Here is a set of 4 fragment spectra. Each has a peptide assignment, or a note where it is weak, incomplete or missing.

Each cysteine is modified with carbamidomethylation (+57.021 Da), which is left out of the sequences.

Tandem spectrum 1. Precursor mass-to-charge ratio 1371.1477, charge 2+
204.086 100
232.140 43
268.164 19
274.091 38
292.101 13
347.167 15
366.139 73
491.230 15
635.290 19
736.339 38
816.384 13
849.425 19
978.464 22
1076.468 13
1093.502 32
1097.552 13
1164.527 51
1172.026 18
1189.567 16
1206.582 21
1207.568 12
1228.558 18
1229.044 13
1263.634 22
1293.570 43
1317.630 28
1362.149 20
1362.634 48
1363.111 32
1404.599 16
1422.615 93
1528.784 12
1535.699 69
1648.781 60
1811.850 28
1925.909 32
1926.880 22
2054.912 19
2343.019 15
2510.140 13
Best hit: VSVLCQENYLIQ[+0.9840]EGEEITCKDGR
How sure: near certain, 99%
Chemical formula: C114H185N31O43S2
Calculated monoisotopic mass: 2740.2684 Da
Bond coverage: 16 of 22
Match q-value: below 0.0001
Species: Homo sapiens
Measured neutral mass: 2740.281 Da
Matched peaks: 232.140: y2 | 268.164: b3-18 | 347.167: y3 | 635.290: y5 | 736.339: y6 | 816.384: b7 | 849.425: y7 | 978.464: y8 | 1076.468: b9-17 | 1093.502: b9 | 1164.527: y10 | 1172.026: y19^2 | 1189.567: b10-17 | 1206.582: b10 | 1228.558: y20^2 | 1293.570: y11 | 1362.149: precursor-18^2 | 1362.634: precursor-17^2 | 1404.599: y12-18 | 1422.615: y12 | 1535.699: y13 | 1648.781: y14 | 1811.850: y15 | 1925.909: y16 | 2054.912: y17 | 2343.019: y19 | 2510.140: b21

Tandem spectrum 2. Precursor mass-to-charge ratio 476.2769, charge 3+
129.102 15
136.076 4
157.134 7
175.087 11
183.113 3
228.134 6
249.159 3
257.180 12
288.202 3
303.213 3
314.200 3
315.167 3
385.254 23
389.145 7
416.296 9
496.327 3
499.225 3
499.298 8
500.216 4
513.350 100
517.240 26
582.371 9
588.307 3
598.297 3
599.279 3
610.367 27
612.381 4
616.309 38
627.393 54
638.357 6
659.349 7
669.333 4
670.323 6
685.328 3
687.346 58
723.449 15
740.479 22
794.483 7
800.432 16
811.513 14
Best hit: KGEW[+15.9949]VALNPLRK
How sure: very likely, 90%
Chemical formula: C65H107N19O17
Calculated monoisotopic mass: 1425.8092 Da
Bond coverage: 8 of 11
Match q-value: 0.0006
Species: Homo sapiens
Measured neutral mass: 1425.809 Da
Matched peaks: 129.102: y1-18 | 228.134: int LN | 257.180: y4^2 | 303.213: y2 | 314.200: y5^2 | 315.167: b3 | 389.145: int GEW[+15.9949] | 416.296: y3 | 496.327: y4-17 | 499.225: b4-18 | 500.216: b4-17 | 513.350: y4 | 517.240: b4 | 598.297: b5-18 | 599.279: b5-17 | 610.367: y5-17 | 616.309: b5 | 627.393: y5 | 659.349: a6 | 669.333: b6-18 | 670.323: b6-17 | 687.346: b6 | 723.449: y6-17 | 740.479: y6 | 794.483: y7-17 | 800.432: b7 | 811.513: y7

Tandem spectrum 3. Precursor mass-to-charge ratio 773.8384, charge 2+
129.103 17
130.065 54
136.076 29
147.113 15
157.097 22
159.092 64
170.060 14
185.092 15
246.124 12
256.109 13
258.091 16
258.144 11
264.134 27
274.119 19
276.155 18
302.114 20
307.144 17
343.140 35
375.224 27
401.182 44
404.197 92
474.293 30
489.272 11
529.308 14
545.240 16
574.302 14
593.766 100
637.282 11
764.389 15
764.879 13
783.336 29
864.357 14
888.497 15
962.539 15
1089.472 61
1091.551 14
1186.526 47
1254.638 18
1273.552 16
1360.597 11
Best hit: WSSPPQ[+0.9840]CEGLPCK
How sure: toss-up, 60%
Measured neutral mass: 1545.662 Da
Matched peaks: 129.103: y1-18 | 147.113: y1 | 157.097: int SP-28 | 159.092: imm W | 185.092: int SP | 246.124: a2 | 256.109: b2-18 | 258.091: int PC | 274.119: b2 | 307.144: y2 | 343.140: b3-18 | 404.197: y3 | 545.240: y9^2 | 574.302: y5 | 593.766: y10^2 | 637.282: y11^2 | 1089.472: y9 | 1186.526: y10 | 1273.552: y11 | 1360.597: y12

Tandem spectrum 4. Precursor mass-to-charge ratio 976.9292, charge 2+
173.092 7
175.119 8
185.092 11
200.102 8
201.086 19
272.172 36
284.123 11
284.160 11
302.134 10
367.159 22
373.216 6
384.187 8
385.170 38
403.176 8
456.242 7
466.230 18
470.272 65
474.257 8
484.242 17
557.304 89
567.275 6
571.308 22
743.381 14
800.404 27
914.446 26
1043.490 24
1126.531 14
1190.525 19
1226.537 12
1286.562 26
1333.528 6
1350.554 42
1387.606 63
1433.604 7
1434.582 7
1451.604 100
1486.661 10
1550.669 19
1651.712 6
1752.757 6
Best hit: AQ[+0.9840]TTVTCM[+15.9949]ENGWSPTPR
How sure: near certain, 98%
Chemical formula: C80H125N23O30S2
Calculated monoisotopic mass: 1951.8404 Da
Bond coverage: 15 of 16
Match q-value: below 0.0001
Species: Homo sapiens
Measured neutral mass: 1951.844 Da
Matched peaks: 173.092: a2 | 175.119: y1 | 185.092: int SP | 201.086: b2 | 272.172: y2 | 284.123: b3-18 | 302.134: b3 | 373.216: y3 | 385.170: b4-18 | 470.272: y4 | 484.242: b5-18 | 557.304: y5 | 743.381: y6 | 800.404: y7 | 914.446: y8 | 1043.490: y9 | 1126.531: y10-64 | 1190.525: y10 | 1286.562: y11-64 | 1333.528: y11-17 | 1350.554: y11 | 1387.606: y12-64 | 1433.604: y12-18 | 1434.582: y12-17 | 1451.604: y12 | 1550.669: y13 | 1651.712: y14 | 1752.757: y15

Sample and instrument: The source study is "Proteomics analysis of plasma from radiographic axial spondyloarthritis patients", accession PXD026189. The sample analysed here came from Homo sapiens. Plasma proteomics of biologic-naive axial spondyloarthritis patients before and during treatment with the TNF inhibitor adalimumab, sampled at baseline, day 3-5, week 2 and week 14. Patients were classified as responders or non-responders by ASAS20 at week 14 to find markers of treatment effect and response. The digest was prepared with trypsin. Spectrometer: Q Exactive HF.